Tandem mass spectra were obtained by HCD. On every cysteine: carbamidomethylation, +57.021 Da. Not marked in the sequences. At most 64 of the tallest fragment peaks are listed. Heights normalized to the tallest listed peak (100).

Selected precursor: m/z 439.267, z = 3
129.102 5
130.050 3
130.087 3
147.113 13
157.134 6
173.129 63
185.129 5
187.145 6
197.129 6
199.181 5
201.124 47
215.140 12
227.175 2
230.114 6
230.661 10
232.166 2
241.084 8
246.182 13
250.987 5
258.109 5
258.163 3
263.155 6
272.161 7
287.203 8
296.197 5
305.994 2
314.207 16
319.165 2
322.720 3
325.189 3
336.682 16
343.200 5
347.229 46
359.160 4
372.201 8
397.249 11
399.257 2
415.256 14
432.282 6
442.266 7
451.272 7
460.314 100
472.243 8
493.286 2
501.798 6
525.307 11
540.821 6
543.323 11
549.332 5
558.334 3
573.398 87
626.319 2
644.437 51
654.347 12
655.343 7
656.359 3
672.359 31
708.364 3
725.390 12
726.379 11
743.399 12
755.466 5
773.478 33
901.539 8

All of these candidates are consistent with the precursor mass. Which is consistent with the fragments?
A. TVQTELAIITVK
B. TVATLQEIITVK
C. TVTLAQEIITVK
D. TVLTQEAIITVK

Option D: TVLTQEAIITVK. Series b and y, matched ions: 13 for A, 11 for B, 13 for C and 19 for D.

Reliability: secure, 99%
Labelled peaks: 460.314 [y4]; 573.398 [y5]; 173.129 [a2]; 644.437 [y6]; 201.124 [b2]; 347.229 [y3]; 773.478 [y7]; 672.359 [b6]; 314.207 [b3]; 415.256 [b4]; 147.113 [y1]; 246.182 [y2]; 725.390 [b7-H2O]; 215.140 [int. LT]; 743.399 [b7]; 654.347 [b6-H2O]; 525.307 [b5-H2O]; 397.249 [b4-H2O]; 230.661 [y4 2+]; 287.203 [y5 2+]; 901.539 [y8]; 472.243 [int. LTQE]; 442.266 [y8-H2O 2+]; 451.272 [y8 2+]; 157.134 [int. AI-CO]; 230.114 [int. TQ]; 187.145 [int. LT-CO]; 501.798 [y9 2+]; 197.129 [int. LT-H2O]; 343.200 [int. LTQ]; 755.466 [y7-H2O]; 185.129 [int. AI]; 199.181 [int. II-CO]; 129.102 [y1-H2O]; 549.332 [y10-H2O 2+]; 258.109 [int. QE]; 296.197 [b3-H2O]; 130.087 [y1-NH3]; 558.334 [y10 2+]; 325.189 [int. LTQ-H2O]; 322.720 [y6 2+]; 227.175 [int. II]; 493.286 [y9-NH3 2+]